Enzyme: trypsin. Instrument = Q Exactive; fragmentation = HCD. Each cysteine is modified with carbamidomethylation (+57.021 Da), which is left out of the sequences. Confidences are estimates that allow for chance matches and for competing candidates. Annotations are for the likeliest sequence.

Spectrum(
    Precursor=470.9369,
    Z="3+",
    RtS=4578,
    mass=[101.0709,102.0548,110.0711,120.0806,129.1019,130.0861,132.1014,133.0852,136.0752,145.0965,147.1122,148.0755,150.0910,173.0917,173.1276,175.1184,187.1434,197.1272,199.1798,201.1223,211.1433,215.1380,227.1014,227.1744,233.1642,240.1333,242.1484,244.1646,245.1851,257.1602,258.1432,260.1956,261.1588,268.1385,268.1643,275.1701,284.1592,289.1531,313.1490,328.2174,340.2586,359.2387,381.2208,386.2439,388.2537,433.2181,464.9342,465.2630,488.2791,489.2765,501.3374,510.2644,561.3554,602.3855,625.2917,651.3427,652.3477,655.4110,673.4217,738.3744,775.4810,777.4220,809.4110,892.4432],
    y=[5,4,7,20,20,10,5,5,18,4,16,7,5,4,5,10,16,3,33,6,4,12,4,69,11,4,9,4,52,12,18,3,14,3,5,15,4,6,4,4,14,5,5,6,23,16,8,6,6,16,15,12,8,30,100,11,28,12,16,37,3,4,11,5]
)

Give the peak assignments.
147.1122 (y1); 275.1701 (y2); 388.2537 (y3); 501.3374 (y4); 602.3855 (y5); 673.4217 (y6); 268.1385 (b2); 381.2208 (b3); 510.2644 (b4); 625.2917 (b5); 313.1490 (b5^2); 738.3744 (b6); 809.4110 (b7); 129.1019 (y1-18); 130.0861 (y1-17); 257.1602 (y2-18); 258.1432 (y2-17); 655.4110 (y6-18); 892.4432 (b8-18); 464.9342 (parent-18^3); 465.2630 (parent-17^3); 145.0965 (int(AT-28)); 173.0917 (int(AT)); 187.1434 (int(TL-28)); 197.1272 (int(TL-18)); 199.1798 (int(LI-28)); 215.1380 (int(TL)); 227.1744 (int(LI)); 242.1484 (int(IQ)); 101.0709 (Imm-Q); 102.0548 (Imm-E)

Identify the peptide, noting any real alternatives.
(-17.03)-QRLEDLATLIQK (0.99)

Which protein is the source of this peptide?
Unconventional myosin-Ib (MYO1B, O43795), residues 702 to 713.

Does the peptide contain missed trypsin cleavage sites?
1, C-terminal to R2.